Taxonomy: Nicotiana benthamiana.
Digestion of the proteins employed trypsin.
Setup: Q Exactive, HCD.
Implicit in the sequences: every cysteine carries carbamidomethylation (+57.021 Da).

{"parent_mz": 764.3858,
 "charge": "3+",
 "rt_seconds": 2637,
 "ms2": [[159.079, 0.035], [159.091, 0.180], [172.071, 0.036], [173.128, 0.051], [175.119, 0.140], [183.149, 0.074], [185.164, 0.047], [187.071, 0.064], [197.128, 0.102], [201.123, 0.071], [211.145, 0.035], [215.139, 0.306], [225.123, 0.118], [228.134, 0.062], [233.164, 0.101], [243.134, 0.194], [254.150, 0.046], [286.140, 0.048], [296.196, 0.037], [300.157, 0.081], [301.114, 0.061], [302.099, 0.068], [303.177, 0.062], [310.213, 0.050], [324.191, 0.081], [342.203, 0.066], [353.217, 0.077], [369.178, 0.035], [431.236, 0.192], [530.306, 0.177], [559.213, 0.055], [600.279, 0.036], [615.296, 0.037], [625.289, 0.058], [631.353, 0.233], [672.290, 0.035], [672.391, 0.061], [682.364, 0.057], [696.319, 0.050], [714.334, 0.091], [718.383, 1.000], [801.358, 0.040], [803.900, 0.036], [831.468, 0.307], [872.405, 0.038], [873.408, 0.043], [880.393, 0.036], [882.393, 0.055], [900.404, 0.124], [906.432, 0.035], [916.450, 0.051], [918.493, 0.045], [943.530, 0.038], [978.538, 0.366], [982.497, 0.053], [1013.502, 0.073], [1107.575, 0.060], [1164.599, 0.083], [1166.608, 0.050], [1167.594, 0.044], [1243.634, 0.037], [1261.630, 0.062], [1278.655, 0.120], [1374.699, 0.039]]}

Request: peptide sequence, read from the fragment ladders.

Precursor: m/z 764.3858; charge: 3+; neutral mass: 2290.136 Da.

Start at 19.018 (water plus a proton) and follow the y series from the C-terminus:
y1 175.119: +156.101 = R
y2 303.177: +128.058 = Q
y3 431.236: +128.059 = Q
y4 530.306: +99.070 = V
y5 631.353: +101.047 = T
y6 718.383: +87.030 = S
y7 831.468: +113.085 = L/I
y8 978.538: +147.070 = F
y9 1107.575: +129.037 = E
y10 1164.599: +57.024 = G
y11 1278.655: +114.056 = N
Whole peptide (MH+) minus the last y ion: 1012.49 = a stretch that the mass alone does not identify

b ladder, read from the N-terminal end, beginning with a proton (1.007):
b2 243.134: +242.127 = tentatively E + L/I, or K + N, order unknown
b3 342.203: +99.069 = V
b(n) 714.334: +372.131 = a stretch that the mass alone does not identify
b(n) 900.404: +186.070 = W
b(n) 1013.502: +113.098 = L/I

Together the steps give [gap 242.127]V[gap 372.131]WLNGEFLSTVQQR, with each open stretch written as its mass. Read L as L or I.

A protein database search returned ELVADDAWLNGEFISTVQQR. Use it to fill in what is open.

Gap 242.127 -> EL (242.127)
Gap 372.131 -> ADDA (372.128)
Its calculated mass is 2290.123 Da, and the precursor gives 2290.136.

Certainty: 0.90
Ion assignments: 718.38 -> y6, 978.54 -> y8, 831.47 -> y7, 215.14 -> a2, 631.35 -> y5, 243.13 -> b2, 431.24 -> y3, 159.09 -> immonium W, 530.31 -> y4, 175.12 -> y1, 900.40 -> b8, 1278.66 -> y11, 225.12 -> b2-18, 714.33 -> b7, 1164.60 -> y10, 324.19 -> b3-18, 1013.50 -> b9, 201.12 -> int(IS), 302.10 -> int(ADD), 342.20 -> b3, 187.07 -> int(AD), 1261.63 -> y11-17, 303.18 -> y2, 228.13 -> int(LN), 301.11 -> int(NGE), 1107.58 -> y9, 625.29 -> b6-18, 882.39 -> b8-18, 173.13 -> int(IS-28), 696.32 -> b7-18, 286.14 -> int(VAD), 1374.70 -> y12-17, 172.07 -> int(NG)